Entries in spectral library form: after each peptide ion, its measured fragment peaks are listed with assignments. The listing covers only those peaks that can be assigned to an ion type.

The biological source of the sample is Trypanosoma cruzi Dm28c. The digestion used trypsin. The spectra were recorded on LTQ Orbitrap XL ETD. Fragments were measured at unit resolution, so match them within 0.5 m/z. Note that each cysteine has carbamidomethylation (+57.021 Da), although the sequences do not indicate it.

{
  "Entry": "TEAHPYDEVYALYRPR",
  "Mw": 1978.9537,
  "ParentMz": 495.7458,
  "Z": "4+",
  "x": [203.07,231.03,421.22,439.19,469.73,514.83,519.52,560.47,584.05,603.76,627.12,641.52,771.61],
  "RelativeIntensity": [68,60,44,98,272,481,118,122,899,119,294,224,999],
  "annotation": ["a2","b2","b4-H2O","b4","y7^2+","y12^3+","y8^2+","y13^3+","y9^2+","b10^2+","y15^3+","y10^2+","y12^2+"]
}
Estimated probability: 0.99

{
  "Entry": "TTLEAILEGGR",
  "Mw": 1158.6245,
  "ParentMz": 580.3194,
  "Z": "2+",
  "x": [289.12,298.10,418.16,419.30,427.19,445.24,479.19,516.13,517.18,531.27,532.28,611.31,629.29,644.34,645.38,698.39,715.41,716.36,742.32,844.42,871.46,957.46],
  "RelativeIntensity": [315,119,698,109,132,122,236,306,118,999,216,243,262,550,157,126,536,154,250,361,143,253],
  "annotation": ["y3","b3-H2O","y4","y4 isotope","b4-H2O","b4","y9^2+","b5","b5 isotope","y5","y5 isotope","b6-H2O","b6","y6","y6 isotope","y7-NH3","y7","y7 isotope","b7","y8","b8","y9"]
}
Estimated probability: 0.99